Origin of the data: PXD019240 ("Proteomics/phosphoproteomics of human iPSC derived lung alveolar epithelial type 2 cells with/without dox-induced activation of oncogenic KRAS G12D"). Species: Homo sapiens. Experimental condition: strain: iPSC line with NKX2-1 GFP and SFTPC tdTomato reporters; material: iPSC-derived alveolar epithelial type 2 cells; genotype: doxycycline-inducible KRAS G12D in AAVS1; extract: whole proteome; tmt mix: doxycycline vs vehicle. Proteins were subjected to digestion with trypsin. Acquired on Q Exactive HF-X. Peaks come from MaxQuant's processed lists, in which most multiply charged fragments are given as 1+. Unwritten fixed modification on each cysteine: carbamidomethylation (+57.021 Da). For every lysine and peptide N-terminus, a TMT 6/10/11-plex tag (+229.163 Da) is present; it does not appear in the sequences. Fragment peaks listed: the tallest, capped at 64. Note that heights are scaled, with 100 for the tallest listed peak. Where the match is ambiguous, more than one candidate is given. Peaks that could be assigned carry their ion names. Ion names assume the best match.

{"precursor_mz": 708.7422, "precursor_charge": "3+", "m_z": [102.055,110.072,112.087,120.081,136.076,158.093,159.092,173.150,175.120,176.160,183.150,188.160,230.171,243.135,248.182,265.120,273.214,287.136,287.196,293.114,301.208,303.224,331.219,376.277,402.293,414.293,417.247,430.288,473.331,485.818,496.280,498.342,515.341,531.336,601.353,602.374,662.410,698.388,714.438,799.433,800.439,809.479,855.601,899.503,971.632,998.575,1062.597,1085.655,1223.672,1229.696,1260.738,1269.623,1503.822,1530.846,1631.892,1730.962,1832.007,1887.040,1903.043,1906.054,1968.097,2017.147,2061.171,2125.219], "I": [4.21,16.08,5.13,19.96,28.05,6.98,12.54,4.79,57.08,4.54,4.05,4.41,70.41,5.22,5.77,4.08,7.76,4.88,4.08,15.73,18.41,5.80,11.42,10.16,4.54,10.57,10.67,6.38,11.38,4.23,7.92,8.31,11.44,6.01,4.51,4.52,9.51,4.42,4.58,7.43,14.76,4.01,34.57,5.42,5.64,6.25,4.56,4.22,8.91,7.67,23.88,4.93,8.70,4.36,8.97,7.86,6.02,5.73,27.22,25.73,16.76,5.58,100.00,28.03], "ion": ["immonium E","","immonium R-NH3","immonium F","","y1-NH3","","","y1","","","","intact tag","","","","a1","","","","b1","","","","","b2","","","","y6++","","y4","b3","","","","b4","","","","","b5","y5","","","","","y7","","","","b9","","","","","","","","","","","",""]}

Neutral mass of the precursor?
2123.205 Da. Working: subtract the proton mass 1.00728 from the m/z, then multiply by 3.

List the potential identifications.
AITFFTEDDKPLLR, very strong

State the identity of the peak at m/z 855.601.
What appears at m/z 855.601 is y5, namely the last 5 residues (KPLLR), charge 1+.

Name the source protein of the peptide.
Probable ATP-dependent RNA helicase DDX52 (DDX52, Q9Y2R4), residues 512 to 525.

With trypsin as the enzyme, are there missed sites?
No, none.